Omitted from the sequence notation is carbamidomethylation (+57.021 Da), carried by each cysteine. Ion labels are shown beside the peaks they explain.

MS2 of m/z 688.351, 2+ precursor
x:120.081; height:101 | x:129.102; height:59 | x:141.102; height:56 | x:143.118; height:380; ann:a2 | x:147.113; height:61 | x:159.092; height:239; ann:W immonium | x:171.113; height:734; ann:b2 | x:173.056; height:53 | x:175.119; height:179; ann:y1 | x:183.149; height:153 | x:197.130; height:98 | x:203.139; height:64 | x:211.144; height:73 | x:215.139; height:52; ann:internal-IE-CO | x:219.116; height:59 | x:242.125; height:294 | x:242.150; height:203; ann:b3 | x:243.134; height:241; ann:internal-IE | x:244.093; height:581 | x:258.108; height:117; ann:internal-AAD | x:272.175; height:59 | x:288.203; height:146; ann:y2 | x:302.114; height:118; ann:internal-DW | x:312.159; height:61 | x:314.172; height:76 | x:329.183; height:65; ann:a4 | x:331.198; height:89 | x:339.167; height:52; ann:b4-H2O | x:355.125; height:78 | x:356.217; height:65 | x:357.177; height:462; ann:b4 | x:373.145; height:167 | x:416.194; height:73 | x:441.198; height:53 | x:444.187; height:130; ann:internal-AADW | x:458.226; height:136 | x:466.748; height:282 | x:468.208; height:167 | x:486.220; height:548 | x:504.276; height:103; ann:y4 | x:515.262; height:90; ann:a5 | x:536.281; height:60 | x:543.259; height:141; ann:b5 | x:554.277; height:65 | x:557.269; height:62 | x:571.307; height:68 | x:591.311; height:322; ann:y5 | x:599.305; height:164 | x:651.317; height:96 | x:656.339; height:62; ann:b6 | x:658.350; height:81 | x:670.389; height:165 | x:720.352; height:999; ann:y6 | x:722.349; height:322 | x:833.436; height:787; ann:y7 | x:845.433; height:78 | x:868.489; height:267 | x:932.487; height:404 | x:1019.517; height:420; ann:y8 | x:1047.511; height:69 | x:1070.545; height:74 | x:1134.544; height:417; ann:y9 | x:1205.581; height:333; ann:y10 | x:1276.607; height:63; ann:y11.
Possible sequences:
  VAADWIESSEIR [good]
PTMs: none | Bonds covered: 10 of 11 | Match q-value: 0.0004 | Source protein: Antibiotic biosynthesis monooxygenase family protein (C7S16_0404, A0AAW9D254) | Position in protein: 79-90 | Neutral mass: 1374.687 Da | Order taken from the database: S9-E10

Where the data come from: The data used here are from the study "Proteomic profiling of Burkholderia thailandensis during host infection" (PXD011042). The study covers Homo sapiens and Burkholderia thailandensis. Protease for the digest: trypsin. Acquisition instrument: Q Exactive.